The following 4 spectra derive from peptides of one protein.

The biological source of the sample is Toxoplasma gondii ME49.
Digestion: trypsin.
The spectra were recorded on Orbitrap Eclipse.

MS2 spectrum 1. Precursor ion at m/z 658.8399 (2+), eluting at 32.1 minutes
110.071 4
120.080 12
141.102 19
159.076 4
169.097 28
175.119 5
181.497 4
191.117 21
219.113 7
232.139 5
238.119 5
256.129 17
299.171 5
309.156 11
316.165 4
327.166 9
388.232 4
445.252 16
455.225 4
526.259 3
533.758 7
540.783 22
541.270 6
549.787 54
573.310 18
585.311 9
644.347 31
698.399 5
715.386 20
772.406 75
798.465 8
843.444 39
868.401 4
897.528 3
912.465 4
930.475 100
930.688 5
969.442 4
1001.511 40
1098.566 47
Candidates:
* AFPASAGAAQGGVGR | confident
Peak assignments: y1 +R = 175.119 | y2 +G = 232.139 | y4 +GV = 388.232 | y5 +G = 445.252 | y6 +Q = 573.310 | y7 +A = 644.347 | y8 +A = 715.386 | y9 +G = 772.406 | y10 +A = 843.444 | y11 +S = 930.475 | y12 +A = 1001.511 | y13 +P = 1098.566 | y13++ = 549.787 | b2 +AF = 219.113 | b3 +P = 316.165 | y11-H2O = 912.465 | y13-H2O++ = 540.783 | y13-NH3++ = 541.270 | b12-NH3 = 969.442 | a2 = 191.117 | int. PA-CO = 141.102 | int. AS = 159.076 | int. PA = 169.097 | int. PAS-H2O = 238.119 | int. PAS = 256.129 | int. PASA = 327.166 | int. PASAGA = 455.225 | imm F = 120.080

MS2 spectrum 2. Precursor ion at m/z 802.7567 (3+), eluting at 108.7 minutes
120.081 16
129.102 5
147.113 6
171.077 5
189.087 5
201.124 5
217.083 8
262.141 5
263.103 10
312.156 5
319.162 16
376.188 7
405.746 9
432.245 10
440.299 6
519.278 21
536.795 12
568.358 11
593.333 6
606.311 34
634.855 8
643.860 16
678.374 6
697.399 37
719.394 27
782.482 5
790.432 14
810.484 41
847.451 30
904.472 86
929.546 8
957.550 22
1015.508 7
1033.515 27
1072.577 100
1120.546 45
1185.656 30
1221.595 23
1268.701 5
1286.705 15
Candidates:
* RLGLQELFDLTSEGGALSSLGDK | confident
Peak assignments: y1 +K = 147.113 | y2 +D = 262.141 | y3 +G = 319.162 | y4 +L = 432.245 | y5 +S = 519.278 | y6 +S = 606.311 | y7 +L = 719.394 | y8 +A = 790.432 | y9 +G = 847.451 | y10 +G = 904.472 | y11 +E = 1033.515 | y12 +S = 1120.546 | y13 +T = 1221.595 | b4 = 440.299 | b5 +Q = 568.358 | b6 +E = 697.399 | b7 +L = 810.484 | b7++ = 405.746 | b8 +F = 957.550 | b9 +D = 1072.577 | b9++ = 536.795 | b10 +L = 1185.656 | b10++ = 593.333 | b11 +T = 1286.705 | b11++ = 643.860 | y1-H2O = 129.102 | y11-H2O = 1015.508 | b11-H2O = 1268.701 | b11-H2O++ = 634.855 | b12-H2O++ = 678.374 | int. TS-H2O = 171.077 | int. TS = 189.087 | int. LS = 201.124 | int. SE = 217.083 | int. FD = 263.103 | int. LFD = 376.188 | imm F = 120.081

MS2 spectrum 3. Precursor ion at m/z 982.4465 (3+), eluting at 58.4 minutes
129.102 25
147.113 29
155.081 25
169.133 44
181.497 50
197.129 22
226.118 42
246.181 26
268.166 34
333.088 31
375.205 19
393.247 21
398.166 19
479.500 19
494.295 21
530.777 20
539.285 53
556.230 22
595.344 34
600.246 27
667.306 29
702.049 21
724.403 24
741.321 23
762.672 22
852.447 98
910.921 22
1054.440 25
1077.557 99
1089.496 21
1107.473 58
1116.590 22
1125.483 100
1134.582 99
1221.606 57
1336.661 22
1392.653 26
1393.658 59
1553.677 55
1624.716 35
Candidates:
* GPETGPQGDSQAPVAC[Carbamidomethyl]GDSGPQGAETTFVK | confident
Peak assignments: y1 +K = 147.113 | y2 +V = 246.181 | y3 +F = 393.247 | y3++ = 197.129 | y4 +T = 494.295 | y5 +T = 595.344 | y8 +GAE = 852.447 | y10 +PQ = 1077.557 | y10++ = 539.285 | y11 +G = 1134.582 | y12 +S = 1221.606 | y13 +D = 1336.661 | y14 +G = 1393.658 | y15 +C[Carbamidomethyl] = 1553.677 | y16 +A = 1624.716 | y18++ +PV = 910.921 | b2 +GP = 155.081 | b7 = 667.306 | b11 = 1054.440 | b12 +A = 1125.483 | b15 +PVA = 1392.653 | y1-H2O = 129.102 | y10-NH3++ = 530.777 | b12-H2O = 1107.473 | int. PQ = 226.118 | int. APV = 268.166 | int. C[Carbamidomethyl]GD = 333.088 | int. PQGD = 398.166 | int. PVAC[Carbamidomethyl]GD = 600.246

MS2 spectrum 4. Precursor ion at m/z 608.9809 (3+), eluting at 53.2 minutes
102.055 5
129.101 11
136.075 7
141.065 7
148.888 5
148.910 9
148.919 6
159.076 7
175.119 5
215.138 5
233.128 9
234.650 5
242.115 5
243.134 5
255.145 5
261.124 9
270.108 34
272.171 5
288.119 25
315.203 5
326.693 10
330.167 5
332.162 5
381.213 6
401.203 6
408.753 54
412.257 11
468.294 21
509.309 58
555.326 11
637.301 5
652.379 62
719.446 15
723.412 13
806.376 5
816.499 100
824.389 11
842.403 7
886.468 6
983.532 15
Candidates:
* GPSAGANVSTPYAPSPVPR | confident
Peak assignments: y1 +R = 175.119 | y2 +P = 272.171 | y4 +PV = 468.294 | y4++ = 234.650 | y5 +S = 555.326 | y6 +P = 652.379 | y6++ = 326.693 | y7 +A = 723.412 | y8 +Y = 886.468 | y9 +P = 983.532 | b3 +GPS = 242.115 | b10 = 842.403 | y2-NH3 = 255.145 | b8-NH3 = 637.301 | b10-H2O = 824.389 | int. PYA = 332.162 | int. PSPV = 381.213 | imm Y = 136.075
Likely co-fragmented peptide: ASELPPIPPPAK (2+, m/z 608.85): b2 = 159.076 | b3 = 288.119 | y3 = 315.203 | b4 = 401.203 | y4 = 412.257 | y5 = 509.309 | y7 = 719.446 | y8 = 816.499

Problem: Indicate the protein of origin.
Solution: Uncharacterized protein (TGME49_313270, S8G2W7).